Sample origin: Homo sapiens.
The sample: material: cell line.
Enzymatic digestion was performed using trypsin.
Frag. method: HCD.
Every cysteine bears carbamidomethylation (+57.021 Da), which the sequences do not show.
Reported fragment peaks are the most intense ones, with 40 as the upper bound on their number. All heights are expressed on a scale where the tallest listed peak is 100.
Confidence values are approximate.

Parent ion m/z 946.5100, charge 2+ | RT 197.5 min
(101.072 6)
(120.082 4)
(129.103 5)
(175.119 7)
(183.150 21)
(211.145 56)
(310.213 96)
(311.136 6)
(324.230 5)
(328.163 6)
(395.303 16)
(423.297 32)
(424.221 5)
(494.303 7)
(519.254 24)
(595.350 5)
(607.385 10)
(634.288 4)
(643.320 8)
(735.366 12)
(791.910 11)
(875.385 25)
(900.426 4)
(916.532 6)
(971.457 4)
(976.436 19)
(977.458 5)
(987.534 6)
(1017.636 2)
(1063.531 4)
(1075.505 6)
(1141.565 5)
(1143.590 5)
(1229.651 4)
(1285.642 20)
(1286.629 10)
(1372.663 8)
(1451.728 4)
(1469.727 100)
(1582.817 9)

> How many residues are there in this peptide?
Residues: 18.

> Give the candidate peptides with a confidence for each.
1. PLVLPSPLVTPGSN[+0.9840]SQER (near certain)

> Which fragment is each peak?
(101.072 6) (Q immonium)
(120.082 4) (?)
(129.103 5) (?)
(175.119 7) (y1)
(183.150 21) (a2)
(211.145 56) (b2)
(310.213 96) (b3)
(311.136 6) (?)
(324.230 5) (?)
(328.163 6) (?)
(395.303 16) (a4)
(423.297 32) (b4)
(424.221 5) (?)
(494.303 7) (?)
(519.254 24) (y4)
(595.350 5) (int PSPLVT)
(607.385 10) (b6)
(634.288 4) (?)
(643.320 8) (y12^2)
(735.366 12) (y14^2)
(791.910 11) (y15^2)
(875.385 25) (y8)
(900.426 4) (?)
(916.532 6) (?)
(971.457 4) (?)
(976.436 19) (y9)
(977.458 5) (?)
(987.534 6) (?)
(1017.636 2) (b10)
(1063.531 4) (?)
(1075.505 6) (y10)
(1141.565 5) (?)
(1143.590 5) (?)
(1229.651 4) (?)
(1285.642 20) (y12)
(1286.629 10) (?)
(1372.663 8) (y13)
(1451.728 4) (y14-H2O)
(1469.727 100) (y14)
(1582.817 9) (y15)

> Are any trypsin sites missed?
No missed sites.

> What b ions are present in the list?
b2, b3, b4, b6 and b10.

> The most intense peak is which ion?
The annotation at m/z 1469.727 is y14, which stands for the last 14 residues (PSPLVTPGSNSQER), charge 1+.

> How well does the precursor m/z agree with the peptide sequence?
+0.2 ppm, based on a calculated m/z of 946.5098.